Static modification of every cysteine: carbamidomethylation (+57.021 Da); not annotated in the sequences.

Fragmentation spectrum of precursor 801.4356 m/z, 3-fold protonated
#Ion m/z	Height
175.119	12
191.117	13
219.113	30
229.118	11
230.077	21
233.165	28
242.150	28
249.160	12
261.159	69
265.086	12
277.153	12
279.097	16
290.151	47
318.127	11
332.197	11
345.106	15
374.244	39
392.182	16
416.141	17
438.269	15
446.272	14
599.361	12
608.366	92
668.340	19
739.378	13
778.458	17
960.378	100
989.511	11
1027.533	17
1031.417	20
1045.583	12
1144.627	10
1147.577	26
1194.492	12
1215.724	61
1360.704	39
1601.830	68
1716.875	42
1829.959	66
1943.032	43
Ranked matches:
1. FAIQIIDLQSEVDNEKLTLGR, 99%
PTMs: none
Calculated monoisotopic mass: 2401.2853 Da
Error: -0.1 ppm
Matched intensity: 25%
Bond coverage: 9 of 20
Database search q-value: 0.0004
Protein's organism: Nematostella vectensis
Measured neutral mass: 2401.285 Da
Assigned peaks:
mz,ion
175.119,y_1
191.117,a_2
219.113,b_2
332.197,b_3
446.272,y_4
1144.627,y_10
1360.704,y_12
1716.875,y_15
1829.959,y_16
1943.032,y_17

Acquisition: The biological source of the sample is Nematostella vectensis. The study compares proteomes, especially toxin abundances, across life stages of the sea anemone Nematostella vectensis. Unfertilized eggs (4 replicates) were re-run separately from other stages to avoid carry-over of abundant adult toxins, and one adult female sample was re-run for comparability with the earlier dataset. Enzyme: trypsin. The instrument used was Q Exactive. Charge deconvolution was applied to those fragments whose charge was readable.